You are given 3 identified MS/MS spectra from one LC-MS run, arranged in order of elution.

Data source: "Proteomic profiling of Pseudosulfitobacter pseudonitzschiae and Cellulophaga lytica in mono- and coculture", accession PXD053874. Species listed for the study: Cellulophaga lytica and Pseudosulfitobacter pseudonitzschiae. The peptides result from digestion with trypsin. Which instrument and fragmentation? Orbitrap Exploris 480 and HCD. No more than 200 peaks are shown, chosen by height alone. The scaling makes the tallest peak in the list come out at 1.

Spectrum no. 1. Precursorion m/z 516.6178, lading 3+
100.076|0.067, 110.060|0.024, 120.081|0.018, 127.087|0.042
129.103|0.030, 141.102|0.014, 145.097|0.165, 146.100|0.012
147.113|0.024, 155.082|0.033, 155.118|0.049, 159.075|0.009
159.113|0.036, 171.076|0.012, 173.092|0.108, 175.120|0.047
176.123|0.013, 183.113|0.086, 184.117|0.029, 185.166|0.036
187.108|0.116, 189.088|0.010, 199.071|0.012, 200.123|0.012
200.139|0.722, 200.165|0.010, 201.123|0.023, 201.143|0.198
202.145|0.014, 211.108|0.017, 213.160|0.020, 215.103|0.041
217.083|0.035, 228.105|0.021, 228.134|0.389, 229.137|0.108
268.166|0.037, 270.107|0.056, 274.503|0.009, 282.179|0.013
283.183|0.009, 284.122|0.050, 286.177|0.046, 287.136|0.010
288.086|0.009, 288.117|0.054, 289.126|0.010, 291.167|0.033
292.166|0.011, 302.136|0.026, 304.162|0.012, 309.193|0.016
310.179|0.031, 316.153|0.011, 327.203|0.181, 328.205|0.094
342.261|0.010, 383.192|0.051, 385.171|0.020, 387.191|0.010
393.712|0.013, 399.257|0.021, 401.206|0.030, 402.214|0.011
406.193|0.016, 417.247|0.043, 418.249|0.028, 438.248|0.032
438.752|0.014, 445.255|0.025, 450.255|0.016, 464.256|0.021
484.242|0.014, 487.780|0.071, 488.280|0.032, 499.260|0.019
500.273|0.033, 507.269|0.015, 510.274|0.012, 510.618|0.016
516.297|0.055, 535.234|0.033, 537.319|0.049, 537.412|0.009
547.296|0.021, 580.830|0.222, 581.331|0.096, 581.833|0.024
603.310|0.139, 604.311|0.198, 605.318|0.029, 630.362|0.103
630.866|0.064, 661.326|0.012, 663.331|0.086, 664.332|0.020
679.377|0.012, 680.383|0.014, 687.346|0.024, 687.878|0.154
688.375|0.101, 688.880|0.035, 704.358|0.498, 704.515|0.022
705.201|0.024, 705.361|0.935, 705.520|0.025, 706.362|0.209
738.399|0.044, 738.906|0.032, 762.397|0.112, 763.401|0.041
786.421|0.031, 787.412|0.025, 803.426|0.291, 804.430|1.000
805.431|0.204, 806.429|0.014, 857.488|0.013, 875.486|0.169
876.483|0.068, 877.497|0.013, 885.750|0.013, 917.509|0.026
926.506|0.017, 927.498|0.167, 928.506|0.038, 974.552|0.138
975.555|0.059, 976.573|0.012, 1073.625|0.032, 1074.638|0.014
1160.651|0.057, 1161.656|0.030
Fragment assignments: y1 +K 147.113; y3 +GS 291.167; y4 +D 406.193; y5 +E 535.234; y6 +K 663.331; y7 +V 762.397; y8 +L 875.486; y8^2 438.248; y9 +V 974.552; y9^2 487.780; y10 +V 1073.625; y10^2 537.319; y11 +S 1160.651; y11^2 580.830; y12^2 +V 630.362; y13^2 +D 687.878; y14^2 +T 738.399; b2 +AT 173.092; b3 +D 288.117; b4 +V 387.191; y1-18 129.103; y8-18 857.488; b2-18 155.082; b3-18 270.107; a2 145.097; prec-18^3 510.274; internal VSV-18 268.166; internal DVS-18 284.122; internal VSV 286.177; internal DVS 302.136; internal TDV 316.153; internal DVSV 401.206; a2+i 146.100; internal DVSV+i 402.214; y8^2+i 438.752; y9^2+i 488.280; y11^2+i 581.331; y11^2+2i 581.833; y12^2+i 630.866; y6+i 664.332; y13^2+i 688.375; y13^2+2i 688.880; y14^2+i 738.906; y7+i 763.401; y8+i 876.483; y9+i 975.555; y10+i 1074.638; y11+i 1161.656
Hits:
1. ATDVSVVLVKEDGSK as its M+1 isotope (99%)
Modified residues: none
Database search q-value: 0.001
Source protein: Isocitrate dehydrogenase [NADP] (Celly_0015, F0RFA8)

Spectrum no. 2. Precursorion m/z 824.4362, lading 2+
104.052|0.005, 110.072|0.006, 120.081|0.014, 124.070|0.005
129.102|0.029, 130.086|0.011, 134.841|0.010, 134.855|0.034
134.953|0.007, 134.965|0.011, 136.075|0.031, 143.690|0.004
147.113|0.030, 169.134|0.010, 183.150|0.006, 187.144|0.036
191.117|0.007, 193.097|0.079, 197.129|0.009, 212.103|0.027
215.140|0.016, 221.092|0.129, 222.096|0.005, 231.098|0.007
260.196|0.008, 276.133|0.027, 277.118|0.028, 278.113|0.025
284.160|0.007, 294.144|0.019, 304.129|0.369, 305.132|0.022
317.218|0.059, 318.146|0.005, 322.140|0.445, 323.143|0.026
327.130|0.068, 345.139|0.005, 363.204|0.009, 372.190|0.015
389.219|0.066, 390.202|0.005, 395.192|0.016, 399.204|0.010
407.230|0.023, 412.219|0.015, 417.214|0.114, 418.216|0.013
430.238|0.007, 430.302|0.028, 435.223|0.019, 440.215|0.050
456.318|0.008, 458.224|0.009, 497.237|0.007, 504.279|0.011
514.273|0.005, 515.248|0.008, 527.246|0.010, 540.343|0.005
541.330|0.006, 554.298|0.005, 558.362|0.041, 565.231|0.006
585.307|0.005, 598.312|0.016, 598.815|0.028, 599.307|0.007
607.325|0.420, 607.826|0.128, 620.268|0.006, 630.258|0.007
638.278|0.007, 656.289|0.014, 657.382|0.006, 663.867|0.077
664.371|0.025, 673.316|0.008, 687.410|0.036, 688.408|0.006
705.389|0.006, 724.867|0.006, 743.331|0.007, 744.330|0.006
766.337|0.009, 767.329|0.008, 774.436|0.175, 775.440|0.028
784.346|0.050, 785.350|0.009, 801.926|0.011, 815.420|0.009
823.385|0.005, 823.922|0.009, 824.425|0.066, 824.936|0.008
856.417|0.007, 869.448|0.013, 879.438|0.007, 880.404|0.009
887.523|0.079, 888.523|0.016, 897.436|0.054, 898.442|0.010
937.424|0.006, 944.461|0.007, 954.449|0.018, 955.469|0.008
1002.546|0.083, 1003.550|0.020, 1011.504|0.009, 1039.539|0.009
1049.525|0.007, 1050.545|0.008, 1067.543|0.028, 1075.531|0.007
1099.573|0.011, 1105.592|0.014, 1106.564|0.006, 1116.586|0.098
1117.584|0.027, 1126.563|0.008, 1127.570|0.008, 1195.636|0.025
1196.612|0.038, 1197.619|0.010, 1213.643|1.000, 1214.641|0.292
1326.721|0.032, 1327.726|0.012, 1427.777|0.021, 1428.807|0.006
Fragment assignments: y1 +K 147.113; y2 +L 260.196; y3 +G 317.218; y4 +I 430.302; y5 +Q 558.362; y6 +E 687.410; y7 +S 774.436; y8 +I 887.523; y9 +D 1002.546; y10 +N 1116.586; y11 +P 1213.643; y11^2 607.325; y12 +L 1326.721; y12^2 663.867; y13 +T 1427.777; b2 +GY 221.092; b3 +T 322.140; b4 +L 435.223; y1-18 129.102; y1-17 130.086; y5-17 541.330; y10-17 1099.573; y11-18 1195.636; y11-17 1196.612; y11-17^2 598.815; y13-18^2 705.389; b3-18 304.129; b4-18 417.214; b7-18 743.331; b8-18 856.417; a2 193.097; a3 294.144; a4 407.230; internal TL-28 187.144; internal TL-18 197.129; internal PN 212.103; internal TL 215.140; internal PND 327.130; internal SEQ 345.139; internal LPND 440.215; internal ISEQ 458.224; internal PNDIS 527.246; internal PNDISE 656.289; imm. Y 136.075; b2+i 222.096; b3-18+i 305.132; b3+i 323.143; b4-18+i 418.216; y11^2+i 607.826; y12^2+i 664.371; y6+i 688.408; b7-18+i 744.330; y7+i 775.440; y8+i 888.523; y9+i 1003.550; y10+i 1117.584; y11-17+i 1197.619; y11+i 1214.641; y12+i 1327.726
Hits:
1. GYTLPNDISEQIGLK (99%)
Modified residues: none
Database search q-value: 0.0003
Source protein: TonB-dependent receptor plug (Celly_0667, F0RBA0)

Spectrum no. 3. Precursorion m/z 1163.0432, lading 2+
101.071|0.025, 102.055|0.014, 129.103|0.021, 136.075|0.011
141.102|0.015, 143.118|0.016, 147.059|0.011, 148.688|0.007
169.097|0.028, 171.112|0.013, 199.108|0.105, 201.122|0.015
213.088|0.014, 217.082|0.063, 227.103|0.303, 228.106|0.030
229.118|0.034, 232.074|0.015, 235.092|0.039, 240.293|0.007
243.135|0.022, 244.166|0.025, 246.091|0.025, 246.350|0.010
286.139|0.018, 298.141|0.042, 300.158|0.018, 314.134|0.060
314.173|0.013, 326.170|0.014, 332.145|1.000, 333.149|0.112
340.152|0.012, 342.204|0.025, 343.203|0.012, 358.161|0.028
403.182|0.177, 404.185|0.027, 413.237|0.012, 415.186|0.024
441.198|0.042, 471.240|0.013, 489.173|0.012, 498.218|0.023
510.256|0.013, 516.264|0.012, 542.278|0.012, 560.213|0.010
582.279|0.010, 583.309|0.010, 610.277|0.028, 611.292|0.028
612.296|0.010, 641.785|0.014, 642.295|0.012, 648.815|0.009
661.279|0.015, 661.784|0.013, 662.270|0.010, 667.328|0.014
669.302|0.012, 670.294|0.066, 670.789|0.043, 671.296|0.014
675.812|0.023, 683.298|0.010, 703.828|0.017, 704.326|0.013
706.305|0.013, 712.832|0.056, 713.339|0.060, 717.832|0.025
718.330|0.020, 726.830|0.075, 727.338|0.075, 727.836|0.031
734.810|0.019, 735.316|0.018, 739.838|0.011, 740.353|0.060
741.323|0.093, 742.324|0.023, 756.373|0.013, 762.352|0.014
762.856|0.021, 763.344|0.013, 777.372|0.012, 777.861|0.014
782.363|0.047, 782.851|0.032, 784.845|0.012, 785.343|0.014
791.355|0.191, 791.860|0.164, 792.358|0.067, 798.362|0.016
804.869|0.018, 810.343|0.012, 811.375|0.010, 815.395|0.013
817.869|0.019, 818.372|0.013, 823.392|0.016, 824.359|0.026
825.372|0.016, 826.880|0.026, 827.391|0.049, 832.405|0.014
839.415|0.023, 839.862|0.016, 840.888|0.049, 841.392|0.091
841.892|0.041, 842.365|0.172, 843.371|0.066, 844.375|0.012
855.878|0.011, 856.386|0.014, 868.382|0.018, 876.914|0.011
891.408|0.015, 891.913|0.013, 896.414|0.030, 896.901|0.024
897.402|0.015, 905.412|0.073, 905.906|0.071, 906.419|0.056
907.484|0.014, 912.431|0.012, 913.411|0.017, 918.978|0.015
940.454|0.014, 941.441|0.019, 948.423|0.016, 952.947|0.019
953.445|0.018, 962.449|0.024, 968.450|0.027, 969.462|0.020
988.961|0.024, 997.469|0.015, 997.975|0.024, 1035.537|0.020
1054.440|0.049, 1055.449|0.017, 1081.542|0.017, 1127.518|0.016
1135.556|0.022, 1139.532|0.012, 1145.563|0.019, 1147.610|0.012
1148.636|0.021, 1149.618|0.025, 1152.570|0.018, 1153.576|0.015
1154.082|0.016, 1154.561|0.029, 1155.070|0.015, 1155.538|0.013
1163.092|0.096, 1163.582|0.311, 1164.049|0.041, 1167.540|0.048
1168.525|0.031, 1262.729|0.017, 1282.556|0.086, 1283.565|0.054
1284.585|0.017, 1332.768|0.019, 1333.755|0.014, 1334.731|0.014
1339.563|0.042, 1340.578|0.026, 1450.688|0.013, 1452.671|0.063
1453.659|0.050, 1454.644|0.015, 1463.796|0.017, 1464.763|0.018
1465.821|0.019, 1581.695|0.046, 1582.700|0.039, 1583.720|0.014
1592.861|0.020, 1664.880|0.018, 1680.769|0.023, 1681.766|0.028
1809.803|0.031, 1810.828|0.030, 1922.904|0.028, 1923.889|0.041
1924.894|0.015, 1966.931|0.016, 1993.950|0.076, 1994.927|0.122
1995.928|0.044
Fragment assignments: y2 +ES 235.092; y3 +P 332.145; y4 +A 403.182; y5 +L 516.264; b2 +GC[+71.0371] 232.074; b5 +QIH 610.277; b6 +M 741.323; b7 +T 842.365; b9 +PD 1054.440; b10 +L 1167.540; b11 +D 1282.556; b11^2 641.785; b12 +G 1339.563; b12^2 670.294; b13 +L 1452.671; b13^2 726.830; b14 +E 1581.695; b14^2 791.355; b15 +V 1680.769; b15^2 840.888; b16 +E 1809.803; b16^2 905.412; b17 +L 1922.904; b18 +A 1993.950; b18^2 997.469; y2-18 217.082; y3-18 314.134; b7-18 824.359; b12-18^2 661.279; b13-18^2 717.832; b14-18^2 782.363; b14-17^2 782.851; b16-18^2 896.414; b16-17^2 896.901; b17-18^2 952.947; b18-17^2 988.961; a5 582.279; a10 1139.532; internal AP-28 141.102; internal GL-28 143.118; internal AP 169.097; internal GL 171.112; internal TP 199.108; internal DL-28 201.122; internal PD 213.088; internal PE 227.103; internal DL 229.118; internal LE 243.135; internal LDG 286.139; internal APE 298.141; internal GLE 300.158; internal ELA 314.173; internal PDL 326.170; internal EVE-18 340.152; internal LEV 342.204; internal EVE 358.161; internal VELA 413.237; internal DGLE 415.186; internal PDLD 441.198; internal PDLDG 498.218; imm. Q 101.071; imm. E 102.055; internal PE+i 228.106; y3+i 333.149; y4+i 404.185; b12-18^2+i 661.784; b12^2+i 670.789; b12^2+2i 671.296; b13-18^2+i 718.330; b13^2+i 727.338; b13^2+2i 727.836; b6+i 742.324; b14^2+i 791.860; b14^2+2i 792.358; b15^2+i 841.392; b15^2+2i 841.892; b7+i 843.371; b7+2i 844.375; b16-17^2+i 897.402; b16^2+i 905.906; b17-18^2+i 953.445; b18^2+i 997.975; b9+i 1055.449; b11+i 1283.565; b12+i 1340.578; b14+i 1582.700; b15+i 1681.766
Hits:
1. GC[+71.0371]QIHMTPDLDGLEVELAPES (90%)
Source protein: Ferredoxin (Celly_0878, F0RD23)